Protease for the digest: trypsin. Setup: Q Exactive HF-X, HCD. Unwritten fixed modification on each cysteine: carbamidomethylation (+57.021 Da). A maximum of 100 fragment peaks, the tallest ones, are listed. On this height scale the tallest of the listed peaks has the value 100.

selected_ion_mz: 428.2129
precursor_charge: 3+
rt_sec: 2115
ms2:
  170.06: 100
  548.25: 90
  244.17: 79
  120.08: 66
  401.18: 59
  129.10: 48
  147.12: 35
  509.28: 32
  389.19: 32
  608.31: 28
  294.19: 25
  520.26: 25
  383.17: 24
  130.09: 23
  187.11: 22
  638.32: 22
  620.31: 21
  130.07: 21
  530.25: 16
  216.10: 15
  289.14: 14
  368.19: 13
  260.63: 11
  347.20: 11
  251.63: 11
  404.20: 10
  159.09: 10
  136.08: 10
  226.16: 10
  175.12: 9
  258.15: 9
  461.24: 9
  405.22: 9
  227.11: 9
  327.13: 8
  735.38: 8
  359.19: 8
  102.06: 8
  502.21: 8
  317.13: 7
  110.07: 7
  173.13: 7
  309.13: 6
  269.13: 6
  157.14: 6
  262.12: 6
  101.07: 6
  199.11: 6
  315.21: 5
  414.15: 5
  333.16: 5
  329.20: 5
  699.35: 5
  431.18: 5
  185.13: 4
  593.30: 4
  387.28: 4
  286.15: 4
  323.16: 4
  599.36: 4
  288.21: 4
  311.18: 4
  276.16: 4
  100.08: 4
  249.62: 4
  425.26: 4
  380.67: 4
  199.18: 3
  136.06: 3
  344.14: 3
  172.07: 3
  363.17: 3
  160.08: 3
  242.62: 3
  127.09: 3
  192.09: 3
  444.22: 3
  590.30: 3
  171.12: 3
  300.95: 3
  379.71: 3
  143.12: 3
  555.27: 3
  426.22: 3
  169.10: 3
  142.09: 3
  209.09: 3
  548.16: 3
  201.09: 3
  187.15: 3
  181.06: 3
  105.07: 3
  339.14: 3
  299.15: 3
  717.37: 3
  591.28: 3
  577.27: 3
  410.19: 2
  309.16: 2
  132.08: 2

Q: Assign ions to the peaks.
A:
y1 +K: 147.12
y2 +F: 294.19
y4 +SQ: 509.28
y5 +E: 638.32
y6 +P: 735.38
y6^2: 368.19
b2 +ER: 286.15
b3 +D: 401.18
b3^2: 201.09
b4 +F: 548.25
b5^2 +P: 323.16
y1-H2O: 129.10
y1-NH3: 130.09
y3-NH3: 405.22
y5-H2O: 620.31
y6-H2O: 717.37
y6-H2O^2: 359.19
b2-NH3: 269.13
b3-H2O: 383.17
b3-H2O^2: 192.09
b4-H2O: 530.25
a1: 102.06
a4: 520.26
internal PE-CO: 199.11
internal PE-H2O: 209.09
internal SQ: 216.10
internal PE: 227.11
internal SQF: 363.17
immonium Q: 101.07
immonium F: 120.08

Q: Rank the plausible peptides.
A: ERDFPESQFK (confidence 99%)